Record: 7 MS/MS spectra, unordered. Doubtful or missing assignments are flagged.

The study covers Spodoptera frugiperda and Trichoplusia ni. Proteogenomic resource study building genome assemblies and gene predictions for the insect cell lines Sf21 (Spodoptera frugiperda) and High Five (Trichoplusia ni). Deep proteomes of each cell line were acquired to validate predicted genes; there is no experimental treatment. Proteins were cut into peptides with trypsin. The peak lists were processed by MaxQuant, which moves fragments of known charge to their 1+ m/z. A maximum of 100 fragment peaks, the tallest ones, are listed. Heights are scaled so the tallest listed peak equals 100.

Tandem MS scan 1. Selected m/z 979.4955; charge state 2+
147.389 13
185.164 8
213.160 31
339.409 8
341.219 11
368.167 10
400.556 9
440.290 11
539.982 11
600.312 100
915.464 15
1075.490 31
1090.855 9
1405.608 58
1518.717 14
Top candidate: VLVQLGC(cam)IC(cam)TVDPQEAR, good
Formula: C82H140N24O27S2
Cleavages seen: 6 of 16
Matched peaks: a2+ 185.16 | b2+ 213.16 | int(LVQ) 341.22 | b4+ 440.29 | y5+ 600.31 | y8+ 915.46 | y9+ 1075.49 | y12+ 1405.61 | y13+ 1518.72

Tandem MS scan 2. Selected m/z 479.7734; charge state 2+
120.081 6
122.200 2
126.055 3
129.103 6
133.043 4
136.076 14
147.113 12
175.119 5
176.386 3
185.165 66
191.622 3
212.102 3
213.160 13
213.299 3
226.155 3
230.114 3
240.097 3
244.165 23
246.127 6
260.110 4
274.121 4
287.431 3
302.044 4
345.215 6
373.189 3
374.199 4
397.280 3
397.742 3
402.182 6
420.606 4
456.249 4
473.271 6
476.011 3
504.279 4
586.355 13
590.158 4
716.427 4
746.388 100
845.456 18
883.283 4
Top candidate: LVC(cam)IQTPK, firm
Formula: C42H75N11O12S
Cleavages seen: 7 of 7
Protein's organism: Trichoplusia ni
Matched peaks: y1-H2O+ 129.10 | Imm-C(cam) 133.04 | y1+ 147.11 | a2+ 185.17 | int(QT-H2O) 212.10 | b2+ 213.16 | y2-H2O+ 226.16 | int(QT) 230.11 | y2+ 244.17 | int(C(cam)I-CO) 246.13 | int(C(cam)I) 274.12 | y3+ 345.22 | b3+ 373.19 | int(C(cam)IQ) 402.18 | y4-NH3+ 456.25 | y4+ 473.27 | y5+ 586.36 | y6+ 746.39 | y7+ 845.46

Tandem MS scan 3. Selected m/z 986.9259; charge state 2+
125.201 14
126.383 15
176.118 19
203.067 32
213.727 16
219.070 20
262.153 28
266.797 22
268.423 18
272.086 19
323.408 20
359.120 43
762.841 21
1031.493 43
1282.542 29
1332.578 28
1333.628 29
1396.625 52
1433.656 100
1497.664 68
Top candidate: DSSSVTDWEM(ox)ELDTVSR, good
Formula: C80H125N21O35S
Cleavages seen: 4 of 16
Matched peaks: b2+ 203.07 | y2+ 262.15 | b3-H2O+ 272.09 | b4-H2O+ 359.12 | y9-CH4SO+ 1031.49 | y11+ 1396.63 | y12-CH4SO+ 1433.66 | y12+ 1497.66

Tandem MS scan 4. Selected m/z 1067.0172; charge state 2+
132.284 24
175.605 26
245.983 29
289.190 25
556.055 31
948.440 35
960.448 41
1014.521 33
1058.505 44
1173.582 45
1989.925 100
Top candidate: FEESEGRLPKPWSDADAAK, tentative
Matched peaks: y3+ 289.19 | b8+ 948.44 | y9+ 960.45 | parent-NH3++ 1058.51 | b10+ 1173.58

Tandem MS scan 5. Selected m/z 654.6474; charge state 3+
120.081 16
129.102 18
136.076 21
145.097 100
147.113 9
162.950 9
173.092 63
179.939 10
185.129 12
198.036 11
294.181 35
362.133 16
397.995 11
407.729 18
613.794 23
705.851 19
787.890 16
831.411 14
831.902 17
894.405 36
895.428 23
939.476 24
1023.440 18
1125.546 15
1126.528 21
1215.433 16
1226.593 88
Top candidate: TAESYALTADTMRQEFK, good
Formula: C84H132N22O30S
Cleavages seen: 7 of 16
Matched peaks: Imm-F 120.08 | y1-H2O+ 129.10 | Imm-Y 136.08 | a2+ 145.10 | y1+ 147.11 | b2+ 173.09 | int(AL) 185.13 | y2+ 294.18 | y10++ 613.79 | y12++ 705.85 | y15++ 895.43 | y7+ 939.48 | y9+ 1125.55 | y10+ 1226.59

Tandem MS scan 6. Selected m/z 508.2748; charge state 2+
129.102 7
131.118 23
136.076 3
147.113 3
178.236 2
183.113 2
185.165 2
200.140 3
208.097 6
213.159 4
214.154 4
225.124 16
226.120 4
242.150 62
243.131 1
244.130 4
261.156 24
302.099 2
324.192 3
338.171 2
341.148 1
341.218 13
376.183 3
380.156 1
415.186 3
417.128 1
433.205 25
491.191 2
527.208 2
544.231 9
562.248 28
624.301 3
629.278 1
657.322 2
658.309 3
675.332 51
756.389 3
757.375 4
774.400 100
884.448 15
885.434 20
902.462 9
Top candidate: LQVLEGDNK, firm
Formula: C43H74N12O16
Cleavages seen: 8 of 8
Protein's organism: Trichoplusia ni
Matched peaks: y1-H2O+ 129.10 | y1+ 147.11 | int(VL-CO) 185.17 | int(VL) 213.16 | a2+ 214.15 | b2-NH3+ 225.12 | b2+ 242.15 | y2-NH3+ 244.13 | y2+ 261.16 | int(EGD) 302.10 | b3-NH3+ 324.19 | y6++ 338.17 | b3+ 341.22 | y3+ 376.18 | int(LEGD) 415.19 | y4+ 433.21 | y5-H2O+ 544.23 | y5+ 562.25 | y6-H2O+ 657.32 | y6-NH3+ 658.31 | y6+ 675.33 | y7-H2O+ 756.39 | y7-NH3+ 757.38 | y7+ 774.40 | y8-H2O+ 884.45 | y8-NH3+ 885.43 | y8+ 902.46

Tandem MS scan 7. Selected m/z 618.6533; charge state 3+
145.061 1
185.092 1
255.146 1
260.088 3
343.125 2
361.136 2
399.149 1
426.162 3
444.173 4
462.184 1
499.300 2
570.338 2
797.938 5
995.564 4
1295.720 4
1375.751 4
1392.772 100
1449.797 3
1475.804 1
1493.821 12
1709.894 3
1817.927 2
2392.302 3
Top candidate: SGDTTPGSRPGSALAGAVPR, good
Formula: C76H128N26O28
Cleavages seen: 8 of 19
Protein's organism: Trichoplusia ni
Matched peaks: b2+ 145.06 | y2-NH3+ 255.15 | b3+ 260.09 | b4-H2O+ 343.13 | b4+ 361.14 | b5-H2O+ 444.17 | b5+ 462.18 | y5+ 499.30 | y6+ 570.34 | y17++ 797.94 | y11+ 995.56 | y14+ 1295.72 | y15-NH3+ 1375.75 | y15+ 1392.77 | y16-H2O+ 1475.80 | y16+ 1493.82 | y18+ 1709.89